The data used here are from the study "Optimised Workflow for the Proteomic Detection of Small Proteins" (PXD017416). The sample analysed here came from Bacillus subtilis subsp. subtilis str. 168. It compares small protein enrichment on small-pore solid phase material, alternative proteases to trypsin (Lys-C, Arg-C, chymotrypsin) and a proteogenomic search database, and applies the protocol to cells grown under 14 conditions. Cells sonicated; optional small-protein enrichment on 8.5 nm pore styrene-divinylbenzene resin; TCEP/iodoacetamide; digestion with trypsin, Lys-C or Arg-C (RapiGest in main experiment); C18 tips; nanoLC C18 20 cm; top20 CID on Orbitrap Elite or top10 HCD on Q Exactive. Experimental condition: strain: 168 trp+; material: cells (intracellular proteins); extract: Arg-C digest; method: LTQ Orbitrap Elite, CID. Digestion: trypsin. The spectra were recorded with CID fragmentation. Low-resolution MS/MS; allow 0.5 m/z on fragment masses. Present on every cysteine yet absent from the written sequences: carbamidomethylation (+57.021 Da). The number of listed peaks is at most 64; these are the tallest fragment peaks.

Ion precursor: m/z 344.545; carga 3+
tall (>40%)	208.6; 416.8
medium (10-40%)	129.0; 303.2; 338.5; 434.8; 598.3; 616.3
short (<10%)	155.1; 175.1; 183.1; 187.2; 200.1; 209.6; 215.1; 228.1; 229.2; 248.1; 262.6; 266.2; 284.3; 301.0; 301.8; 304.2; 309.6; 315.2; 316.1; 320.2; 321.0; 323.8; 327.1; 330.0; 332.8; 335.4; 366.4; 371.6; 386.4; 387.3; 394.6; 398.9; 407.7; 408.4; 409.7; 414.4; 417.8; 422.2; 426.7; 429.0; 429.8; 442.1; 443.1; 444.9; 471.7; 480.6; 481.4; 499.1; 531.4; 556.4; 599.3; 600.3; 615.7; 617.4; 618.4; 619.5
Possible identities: {"AKTLSDIKR": "confident"}
Explained intensity: 64%; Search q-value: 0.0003; Species: Bacillus subtilis; Precursor neutral mass: 1030.613 Da; Order not fixed by the main ion series: A1-K2, S5-D6
Fragment annotation:
175.1 y1
303.2 y2
208.6 y3(2+)
618.4 y5
309.6 y5(2+)
366.4 y6(2+)
416.8 y7(2+)
200.1 b2
616.3 b6
407.7 y7-H2O(2+)
598.3 b6-H2O
338.5 prec-H2O(3+)
617.4 b6 isotope
619.5 y5 isotope